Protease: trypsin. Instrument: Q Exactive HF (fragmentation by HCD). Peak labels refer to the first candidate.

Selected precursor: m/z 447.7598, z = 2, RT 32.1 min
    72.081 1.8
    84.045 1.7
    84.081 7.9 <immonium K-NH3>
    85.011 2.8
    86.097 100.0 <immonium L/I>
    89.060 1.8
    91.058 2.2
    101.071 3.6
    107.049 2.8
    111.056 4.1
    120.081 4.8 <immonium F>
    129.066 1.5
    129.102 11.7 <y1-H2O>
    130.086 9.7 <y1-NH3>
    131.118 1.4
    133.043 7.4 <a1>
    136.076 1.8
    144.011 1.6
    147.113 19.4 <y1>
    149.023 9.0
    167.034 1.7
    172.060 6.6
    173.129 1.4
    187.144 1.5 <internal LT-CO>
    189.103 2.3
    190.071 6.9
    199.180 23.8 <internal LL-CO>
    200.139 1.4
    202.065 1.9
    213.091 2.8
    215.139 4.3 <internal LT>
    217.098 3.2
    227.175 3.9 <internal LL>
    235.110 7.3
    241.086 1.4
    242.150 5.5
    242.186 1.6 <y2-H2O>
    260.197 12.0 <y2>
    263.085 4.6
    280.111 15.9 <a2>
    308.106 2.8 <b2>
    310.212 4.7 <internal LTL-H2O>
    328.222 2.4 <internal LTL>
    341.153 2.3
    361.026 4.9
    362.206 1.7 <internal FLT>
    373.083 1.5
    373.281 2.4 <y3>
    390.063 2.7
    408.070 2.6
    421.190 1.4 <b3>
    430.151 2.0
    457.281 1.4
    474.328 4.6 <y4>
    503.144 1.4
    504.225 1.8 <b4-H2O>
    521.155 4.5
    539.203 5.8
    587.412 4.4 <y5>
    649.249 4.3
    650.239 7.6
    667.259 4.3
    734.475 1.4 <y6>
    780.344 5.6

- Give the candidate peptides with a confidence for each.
  C(+57.02)FLTLLK
Match probability: 0.99
Other contenders: n/a